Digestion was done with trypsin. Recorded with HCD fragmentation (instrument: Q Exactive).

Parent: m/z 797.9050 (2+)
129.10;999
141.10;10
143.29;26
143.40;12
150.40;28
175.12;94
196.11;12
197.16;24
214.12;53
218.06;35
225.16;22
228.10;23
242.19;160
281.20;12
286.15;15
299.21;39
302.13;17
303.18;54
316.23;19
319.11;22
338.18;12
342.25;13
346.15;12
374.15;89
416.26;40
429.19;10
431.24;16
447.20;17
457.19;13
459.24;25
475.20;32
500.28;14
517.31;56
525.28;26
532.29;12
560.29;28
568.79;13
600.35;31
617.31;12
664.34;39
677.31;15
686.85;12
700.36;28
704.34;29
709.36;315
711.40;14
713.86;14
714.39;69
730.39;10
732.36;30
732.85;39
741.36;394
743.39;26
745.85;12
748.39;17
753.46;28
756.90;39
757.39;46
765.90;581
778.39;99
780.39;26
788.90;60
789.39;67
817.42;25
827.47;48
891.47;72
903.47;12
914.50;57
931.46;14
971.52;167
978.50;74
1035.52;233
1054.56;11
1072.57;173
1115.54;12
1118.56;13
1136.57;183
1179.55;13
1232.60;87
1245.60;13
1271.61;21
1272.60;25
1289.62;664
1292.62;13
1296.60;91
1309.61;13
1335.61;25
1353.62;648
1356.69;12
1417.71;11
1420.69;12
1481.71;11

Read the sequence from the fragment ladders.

Precursor record: m/z 797.9050 | charge 2+ | neutral mass 1593.795 Da.

The y ladder begins at 19.018 (water plus a proton) and is read from the C-terminus:
y1 175.12: +156.10 = R
y2 303.18: +128.06 = Q
y3 416.26: +113.08 = L/I
y4 517.31: +101.05 = T
y5 664.34: +147.03 = M(+15.99)
y6 778.39: +114.05 = N
y7 891.47: +113.08 = L/I
y8 978.50: +87.03 = S
y9 1035.52: +57.02 = G
y10 1136.57: +101.05 = T
y11 1296.60: +160.03 = C(+57.02)
y12 1353.62: +57.02 = G
y13 1481.71: +128.09 = K
Going from the last y ion to the whole peptide (MH+): 113.09 = L/I

Stepping through the b ions from the N-terminus, beginning from a proton (1.007):
b2 242.19: +241.18 = a gap that may be K + L/I (this step gives no order)
b3 299.21: +57.02 = G
b4 459.24: +160.03 = C(+57.02)
b5 560.29: +101.05 = T
b6 617.31: +57.02 = G
b7 704.34: +87.03 = S
b8 817.42: +113.08 = L/I
b9 931.46: +114.04 = N
b11 1179.55: +248.09 = a gap that may be M(+15.99) + T (this step gives no order)
b12 1292.62: +113.07 = L/I
b13 1420.69: +128.07 = Q
What is left from the last b ion to MH+ less water: 156.10 = R

The matching sequence is IKGC[Carbamidomethyl]TGSLNM[Oxidation]TLQR, which has a calculated mass of 1593.797 Da. The mass differences alone cannot distinguish L from I.

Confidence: firm
Assignments:
y1	175.12
y2	303.18
y3	416.26
y4	517.31
y5	664.34
y6	778.39
y7	891.47
y8	978.50
y9	1035.52
y10	1136.57
y10++	568.79
y11	1296.60
y12	1353.62
y12++	677.31
y13	1481.71
y13++	741.36
b2	242.19
b3	299.21
b4	459.24
b5	560.29
b6	617.31
b7	704.34
b8	817.42
b9	931.46
b11	1179.55
b12	1292.62
b13	1420.69
y2-NH3	286.15
y4-NH3	500.28
y5-CH4SO	600.35
y6-CH4SO	714.39
y7-CH4SO	827.47
y8-CH4SO	914.50
y9-CH4SO	971.52
y10-CH4SO	1072.57
y10-H2O	1118.56
y11-CH4SO	1232.60
y12-CH4SO	1289.62
y12-H2O	1335.61
y13-CH4SO++	709.36
y13-H2O++	732.36
y13-NH3++	732.85
b2-NH3	225.16
b3-H2O	281.20
b11-CH4SO	1115.54
b13-CH4SO	1356.69
a4	431.24
a5	532.29
a9	903.47
prec-CH4SO++	765.90
prec-H2O++	788.90
prec-NH3++	789.39
internal GC[Carbamidomethyl]	218.06
internal GC[Carbamidomethyl]T	319.11
internal KGC[Carbamidomethyl]	346.15
internal KGC[Carbamidomethyl]T	447.20